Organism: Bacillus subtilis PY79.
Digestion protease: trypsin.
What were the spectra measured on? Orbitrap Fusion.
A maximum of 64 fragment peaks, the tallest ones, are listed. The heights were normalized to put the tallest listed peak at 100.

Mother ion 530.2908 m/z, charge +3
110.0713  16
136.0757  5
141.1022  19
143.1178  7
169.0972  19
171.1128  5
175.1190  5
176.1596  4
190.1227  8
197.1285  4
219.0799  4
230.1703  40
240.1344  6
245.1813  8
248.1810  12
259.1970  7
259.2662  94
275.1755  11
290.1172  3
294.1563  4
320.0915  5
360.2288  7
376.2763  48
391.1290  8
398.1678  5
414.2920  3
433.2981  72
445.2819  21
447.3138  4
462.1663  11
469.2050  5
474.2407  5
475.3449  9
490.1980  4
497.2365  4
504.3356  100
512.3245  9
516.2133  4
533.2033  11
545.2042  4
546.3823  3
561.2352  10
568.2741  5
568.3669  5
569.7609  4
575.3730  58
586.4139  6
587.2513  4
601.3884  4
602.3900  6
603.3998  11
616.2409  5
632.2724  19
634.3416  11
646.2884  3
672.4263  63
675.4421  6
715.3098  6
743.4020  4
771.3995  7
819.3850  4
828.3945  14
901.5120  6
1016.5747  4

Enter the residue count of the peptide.
15 residues in total.

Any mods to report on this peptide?
Yes. To be listed: oxidation on M5 and a TMT 6/10/11-plex tag on K15.

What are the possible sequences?
VAGDM[Oxidation]AAITAPAAGK[TMT6plex]
Posterior probability: 0.99

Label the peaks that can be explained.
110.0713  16 [unknown]
136.0757  5 [unknown]
141.1022  19 [internal-AP-CO]
143.1178  7 [a2]
169.0972  19 [internal-AP]
171.1128  5 [b2]
175.1190  5 [unknown]
176.1596  4 [unknown]
190.1227  8 [unknown]
197.1285  4 [unknown]
219.0799  4 [internal-M[Oxidation]A]
230.1703  40 [tag ion]
240.1344  6 [internal-APA]
245.1813  8 [unknown]
248.1810  12 [unknown]
259.1970  7 [unknown]
259.2662  94 [unknown]
275.1755  11 [unknown]
290.1172  3 [internal-M[Oxidation]AA]
294.1563  4 [unknown]
320.0915  5 [internal-GDM[Oxidation]]
360.2288  7 [unknown]
376.2763  48 [y1]
391.1290  8 [internal-AGDM[Oxidation]]
398.1678  5 [unknown]
414.2920  3 [unknown]
433.2981  72 [y2]
445.2819  21 [unknown]
447.3138  4 [unknown]
462.1663  11 [unknown]
469.2050  5 [unknown]
474.2407  5 [unknown]
475.3449  9 [unknown]
490.1980  4 [b5]
497.2365  4 [b6-CH4SO]
504.3356  100 [y3]
512.3245  9 [unknown]
516.2133  4 [unknown]
533.2033  11 [unknown]
545.2042  4 [unknown]
546.3823  3 [unknown]
561.2352  10 [b6]
568.2741  5 [b7-CH4SO]
568.3669  5 [unknown]
569.7609  4 [unknown]
575.3730  58 [y4]
586.4139  6 [unknown]
587.2513  4 [unknown]
601.3884  4 [unknown]
602.3900  6 [unknown]
603.3998  11 [unknown]
616.2409  5 [unknown]
632.2724  19 [b7]
634.3416  11 [unknown]
646.2884  3 [unknown]
672.4263  63 [y5]
675.4421  6 [unknown]
715.3098  6 [unknown]
743.4020  4 [unknown]
771.3995  7 [unknown]
819.3850  4 [unknown]
828.3945  14 [b9-H2O]
901.5120  6 [unknown]
1016.5747  4 [unknown]

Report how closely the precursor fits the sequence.
With a calculated m/z of 530.2904, the error comes to +0.8 ppm.

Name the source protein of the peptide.
Putative efflux system component YhbJ (yhbJ, O31593), residues 53 to 67.

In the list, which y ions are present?
y1, y2, y3, y4 and y5.